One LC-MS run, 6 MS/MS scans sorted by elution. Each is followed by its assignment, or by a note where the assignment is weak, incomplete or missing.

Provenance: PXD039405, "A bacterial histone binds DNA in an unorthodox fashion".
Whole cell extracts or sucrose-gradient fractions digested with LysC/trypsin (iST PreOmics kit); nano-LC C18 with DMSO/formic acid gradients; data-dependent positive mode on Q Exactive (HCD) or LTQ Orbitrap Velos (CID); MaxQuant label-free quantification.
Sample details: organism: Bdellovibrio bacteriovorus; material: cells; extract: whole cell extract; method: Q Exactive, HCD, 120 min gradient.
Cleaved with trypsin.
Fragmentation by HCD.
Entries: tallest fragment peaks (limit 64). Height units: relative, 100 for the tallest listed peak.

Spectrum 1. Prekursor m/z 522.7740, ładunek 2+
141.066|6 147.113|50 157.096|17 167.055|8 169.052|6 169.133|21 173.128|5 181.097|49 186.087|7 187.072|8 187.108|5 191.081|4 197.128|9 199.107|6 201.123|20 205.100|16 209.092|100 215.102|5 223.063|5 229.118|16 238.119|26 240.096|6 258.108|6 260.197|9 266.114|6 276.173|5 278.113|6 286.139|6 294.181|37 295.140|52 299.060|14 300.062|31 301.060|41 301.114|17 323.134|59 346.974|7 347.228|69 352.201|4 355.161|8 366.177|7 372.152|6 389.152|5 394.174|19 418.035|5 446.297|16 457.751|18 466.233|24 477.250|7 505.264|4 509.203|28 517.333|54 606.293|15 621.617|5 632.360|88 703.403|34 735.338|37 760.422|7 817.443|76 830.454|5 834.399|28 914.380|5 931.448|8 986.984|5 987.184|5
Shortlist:
1. EPGGADAVSLK isolated at M+1 (0.99)
Bond coverage: 10 of 10
Order not fixed by the main ion series: none
What each peak is:
| m/z | ion |
|---|---|
| 147.113 | y1+ |
| 260.197 | y2+ |
| 347.228 | y3+ |
| 446.297 | y4+ |
| 517.333 | y5+ |
| 632.360 | y6+ |
| 703.403 | y7+ |
| 352.201 | y7++ |
| 760.422 | y8+ |
| 817.443 | y9+ |
| 457.751 | y10++ |
| 209.092 | b2-H2O+ |
| 266.114 | b3-H2O+ |
| 323.134 | b4-H2O+ |
| 394.174 | b5-H2O+ |
| 509.203 | b6-H2O+ |
| 199.107 | a2+ |
| 173.128 | int(SL-CO) |
| 186.087 | int(GGA) |
| 187.072 | int(AD) |
| 187.108 | int(VS) |
| 201.123 | int(SL) |
| 258.108 | int(ADA) |
| 286.139 | int(DAV) |
| 301.114 | int(GGAD) |

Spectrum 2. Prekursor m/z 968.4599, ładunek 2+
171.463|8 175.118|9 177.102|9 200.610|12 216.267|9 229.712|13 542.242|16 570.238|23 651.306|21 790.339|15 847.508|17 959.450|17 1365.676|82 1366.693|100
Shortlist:
1. MAETHPYNQVIPYTDR isolated at M+1 (0.60)
What each peak is:
| m/z | ion |
|---|---|
| 175.118 | y1+ |
| 651.306 | y5+ |
| 1365.676 | y11+ |
| 570.238 | b5+ |
| 542.242 | a5+ |
| 959.450 | precursor-NH3++ |

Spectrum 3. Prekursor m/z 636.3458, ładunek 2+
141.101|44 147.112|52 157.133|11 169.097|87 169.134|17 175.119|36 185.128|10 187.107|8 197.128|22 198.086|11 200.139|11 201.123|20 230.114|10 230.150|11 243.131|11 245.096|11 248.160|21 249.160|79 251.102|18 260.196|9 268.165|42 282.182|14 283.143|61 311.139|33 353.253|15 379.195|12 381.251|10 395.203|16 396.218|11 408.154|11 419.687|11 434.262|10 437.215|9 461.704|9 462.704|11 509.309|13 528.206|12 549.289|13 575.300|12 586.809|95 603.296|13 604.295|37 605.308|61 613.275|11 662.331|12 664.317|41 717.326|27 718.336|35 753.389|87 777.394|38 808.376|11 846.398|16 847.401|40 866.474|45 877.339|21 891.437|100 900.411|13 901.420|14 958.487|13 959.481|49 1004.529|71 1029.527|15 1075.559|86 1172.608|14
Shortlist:
1. VPAININ(+0.98)DSVTK (0.99)
Bond coverage: 10 of 11
Order not fixed by the main ion series: S9-V10
What each peak is:
| m/z | ion |
|---|---|
| 147.112 | y1+ |
| 248.160 | y2+ |
| 434.262 | y4+ |
| 549.289 | y5+ |
| 664.317 | y6+ |
| 777.394 | y7+ |
| 891.437 | y8+ |
| 1004.529 | y9+ |
| 1075.559 | y10+ |
| 1172.608 | y11+ |
| 586.809 | y11++ |
| 197.128 | b2+ |
| 268.165 | b3+ |
| 381.251 | b4+ |
| 230.150 | y2-H2O+ |
| 437.215 | y8-H2O++ |
| 169.134 | a2+ |
| 353.253 | a4+ |
| 282.182 | int(PAI) |
| 509.309 | int(PAINI) |

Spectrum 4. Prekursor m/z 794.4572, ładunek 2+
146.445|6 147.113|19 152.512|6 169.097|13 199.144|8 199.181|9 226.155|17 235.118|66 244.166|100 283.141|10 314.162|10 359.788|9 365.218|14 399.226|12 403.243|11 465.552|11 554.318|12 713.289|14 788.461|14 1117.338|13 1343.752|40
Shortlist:
1. HPPGIPFGITNLVPK isolated at M+1 (0.60)
What each peak is:
| m/z | ion |
|---|---|
| 147.113 | y1+ |
| 244.166 | y2+ |
| 235.118 | b2+ |
| 1343.752 | b13+ |
| 226.155 | y2-H2O+ |
| 314.162 | b3-H2O+ |
| 365.218 | int(PPGI) |

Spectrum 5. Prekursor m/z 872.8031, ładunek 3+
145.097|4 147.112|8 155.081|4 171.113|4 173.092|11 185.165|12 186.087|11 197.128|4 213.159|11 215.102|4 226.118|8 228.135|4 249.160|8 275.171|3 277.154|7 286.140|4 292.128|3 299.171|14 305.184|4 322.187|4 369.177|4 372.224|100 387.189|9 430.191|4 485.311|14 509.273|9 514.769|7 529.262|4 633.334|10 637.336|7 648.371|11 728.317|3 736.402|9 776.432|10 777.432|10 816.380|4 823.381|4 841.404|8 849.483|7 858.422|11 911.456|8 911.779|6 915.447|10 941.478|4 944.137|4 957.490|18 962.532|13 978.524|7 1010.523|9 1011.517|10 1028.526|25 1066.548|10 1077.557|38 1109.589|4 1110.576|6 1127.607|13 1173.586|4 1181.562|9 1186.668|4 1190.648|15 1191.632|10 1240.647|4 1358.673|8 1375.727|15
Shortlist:
1. IVDNSLSEVAVIGQIDSVQYLPGAK isolated at M+1 (0.99)
Bond coverage: 15 of 24
Order not fixed by the main ion series: I1-V2, D3-S5, L6-E8, V11-I12, G13-Q14, S17-V18, G23-A24
What each peak is:
| m/z | ion |
|---|---|
| 147.112 | y1+ |
| 275.171 | y3+ |
| 372.224 | y4+ |
| 485.311 | y5+ |
| 648.371 | y6+ |
| 776.432 | y7+ |
| 962.532 | y9+ |
| 1077.557 | y10+ |
| 1190.648 | y11+ |
| 1375.727 | y13+ |
| 213.159 | b2+ |
| 529.262 | b5+ |
| 858.422 | b8+ |
| 957.490 | b9+ |
| 1028.526 | b10+ |
| 978.524 | y19-H2O++ |
| 1010.523 | b10-H2O+ |
| 1109.589 | b11-H2O+ |
| 1110.576 | b11-NH3+ |
| 185.165 | a2+ |
| 155.081 | int(PG) |
| 171.113 | int(VA) |
| 186.087 | int(GQ) |
| 215.102 | int(VD) |
| 226.118 | int(PGA) |
| 228.135 | int(VQ) |
| 249.160 | int(YL-CO) |
| 277.154 | int(YL) |
| 292.128 | int(QY) |
| 299.171 | int(IGQ) |
| 387.189 | int(SEVA) |
| 430.191 | int(DNSL) |
| 777.432 | y7+ iso1 |

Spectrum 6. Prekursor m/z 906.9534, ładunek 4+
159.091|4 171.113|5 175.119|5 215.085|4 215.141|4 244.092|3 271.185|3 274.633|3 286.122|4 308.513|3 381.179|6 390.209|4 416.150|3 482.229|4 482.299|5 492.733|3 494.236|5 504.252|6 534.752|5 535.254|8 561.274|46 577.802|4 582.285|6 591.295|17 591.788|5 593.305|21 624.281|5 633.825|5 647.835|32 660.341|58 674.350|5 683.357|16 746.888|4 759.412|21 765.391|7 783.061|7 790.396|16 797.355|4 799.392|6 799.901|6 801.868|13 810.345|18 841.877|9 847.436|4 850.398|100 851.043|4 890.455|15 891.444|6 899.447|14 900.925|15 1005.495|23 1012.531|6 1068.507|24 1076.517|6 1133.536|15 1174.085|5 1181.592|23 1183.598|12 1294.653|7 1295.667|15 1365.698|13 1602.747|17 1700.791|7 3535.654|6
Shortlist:
1. DHGALVTASTDLLAMTLLTPPGEWGADMVVGNSQR isolated at M+1 (0.99)
Bond coverage: 21 of 34
Order not fixed by the main ion series: D1-L5, T7-A8, S9-D11, M15-T16, P21-W24, S33-Q34
What each peak is:
| m/z | ion |
|---|---|
| 175.119 | y1+ |
| 390.209 | y3+ |
| 504.252 | y4+ |
| 561.274 | y5+ |
| 660.341 | y6+ |
| 759.412 | y7+ |
| 890.455 | y8+ |
| 1005.495 | y9+ |
| 1076.517 | y10+ |
| 1133.536 | y11+ |
| 1602.747 | y15+ |
| 801.868 | y15++ |
| 850.398 | y16++ |
| 900.925 | y17++ |
| 494.236 | b5+ |
| 593.305 | b6+ |
| 765.391 | b8+ |
| 1068.507 | b11+ |
| 534.752 | b11++ |
| 1181.592 | b12+ |
| 591.295 | b12++ |
| 1294.653 | b13+ |
| 647.835 | b13++ |
| 1365.698 | b14+ |
| 683.357 | b14++ |
| 799.392 | b16++ |
| 841.877 | y16-NH3++ |
| 582.285 | b12-H2O++ |
| 674.350 | b14-H2O++ |
| 790.396 | b16-H2O++ |
| 215.141 | int(TL) |
| 244.092 | int(GAD) |
| 381.179 | int(PPGE) |
| 624.281 | int(PPGEWG) |
| 159.091 | immonium W |
| 535.254 | b11++ iso1 |
| 1295.667 | b13+ iso1 |